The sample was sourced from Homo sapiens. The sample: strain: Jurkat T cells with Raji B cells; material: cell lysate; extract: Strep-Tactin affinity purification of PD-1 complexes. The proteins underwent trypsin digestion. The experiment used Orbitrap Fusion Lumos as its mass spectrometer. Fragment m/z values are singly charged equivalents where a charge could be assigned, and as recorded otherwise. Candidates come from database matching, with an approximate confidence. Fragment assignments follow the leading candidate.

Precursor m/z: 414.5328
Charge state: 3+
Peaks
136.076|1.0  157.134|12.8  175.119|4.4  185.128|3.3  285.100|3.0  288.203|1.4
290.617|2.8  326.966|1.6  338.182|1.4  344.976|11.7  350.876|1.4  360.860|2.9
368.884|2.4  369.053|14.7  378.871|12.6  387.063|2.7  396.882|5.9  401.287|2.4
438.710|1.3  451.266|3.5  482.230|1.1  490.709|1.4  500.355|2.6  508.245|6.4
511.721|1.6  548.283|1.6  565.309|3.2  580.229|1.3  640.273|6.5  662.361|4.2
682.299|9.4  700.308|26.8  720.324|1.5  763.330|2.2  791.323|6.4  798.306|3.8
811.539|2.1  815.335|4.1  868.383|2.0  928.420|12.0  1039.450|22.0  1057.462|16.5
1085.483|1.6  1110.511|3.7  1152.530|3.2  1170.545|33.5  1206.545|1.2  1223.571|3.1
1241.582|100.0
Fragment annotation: 175.119 is y1 | 338.182 is y2 | 451.266 is y3 | 565.309 is y4 | 662.361 is y5 | 815.335 is y6 | 928.420 is y7 | 1057.462 is y8 | 1170.545 is y9 | 185.128 is b2 | 580.229 is b5 | 791.323 is b7 | 548.283 is y4-NH3 | 798.306 is y6-NH3 | 1039.450 is y8-H2O | 1152.530 is y9-H2O | 157.134 is a2 | 763.330 is a7 | 1241.582 is precursor | 136.076 is immonium Y
Peptide call: ALELDPNLYR plus a calcium ion in place of two protons (+37.947 Da), site not determined
Certainty: good, 90%